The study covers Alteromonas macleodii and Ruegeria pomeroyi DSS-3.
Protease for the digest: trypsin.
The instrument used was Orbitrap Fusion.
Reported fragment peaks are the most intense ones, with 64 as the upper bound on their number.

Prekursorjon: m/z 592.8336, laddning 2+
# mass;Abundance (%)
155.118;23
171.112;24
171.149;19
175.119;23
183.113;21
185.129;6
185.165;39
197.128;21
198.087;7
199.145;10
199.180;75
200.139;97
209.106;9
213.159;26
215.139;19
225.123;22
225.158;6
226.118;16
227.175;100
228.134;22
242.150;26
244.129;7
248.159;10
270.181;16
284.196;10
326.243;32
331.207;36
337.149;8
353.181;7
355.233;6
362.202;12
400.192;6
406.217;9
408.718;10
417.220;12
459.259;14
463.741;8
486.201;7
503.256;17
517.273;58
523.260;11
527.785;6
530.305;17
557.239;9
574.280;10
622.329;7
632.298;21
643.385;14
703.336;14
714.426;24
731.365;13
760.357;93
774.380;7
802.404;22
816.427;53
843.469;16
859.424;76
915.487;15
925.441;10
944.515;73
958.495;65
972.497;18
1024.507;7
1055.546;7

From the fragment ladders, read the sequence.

Neutral precursor mass: 1183.653 Da, from m/z 592.8336 at charge 2+.

y series, read from the C-terminus, beginning at water plus a proton (19.018):
y1 175.119: +156.101 = R
y? 331.207: +156.088 = perhaps R, or G + V (order unknown)
y? 503.256: +172.049 = perhaps D + G (order unknown)
y? 632.298: +129.042 = E
y? 703.336: +71.038 = A
y? 760.357: +57.021 = G
y? 859.424: +99.067 = V
y? 958.495: +99.071 = V
MH+ - last y ion: 226.16 = a mass that would fit L/I + L/I

Start at 1.007 (a proton) and follow the b series from the N-terminus:
b2 227.175: +226.168 = a mass that would fit L/I + L/I
b3 326.243: +99.068 = V

The steps fix {226.168}VVGAE{172.049}{156.088}R, where a mass stands for residues that they leave open.

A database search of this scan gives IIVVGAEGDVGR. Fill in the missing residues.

II accounts for the 226.168 gap (calc. 226.168).
GD accounts for the 172.049 gap (calc. 172.048).
VG accounts for the 156.088 gap (calc. 156.090).
Its calculated mass is 1183.656 Da, and the precursor gives 1183.653.

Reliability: confident, 99%
Ion assignments: 175.119: y1 | 199.180: a2 | 227.175: b2 | 228.134: internal VGA | 326.243: b3 | 331.207: y3 | 503.256: y5 | 632.298: y6 | 703.336: y7 | 760.357: y8 | 859.424: y9 | 958.495: y10
Looks chimeric with: LQTEALLNQR/2 at m/z 593.33, with 242.150: b2 | 417.220: y3 | 530.305: y4 | 643.385: y5 | 714.426: y6 | 843.469: y7 | 944.515: y8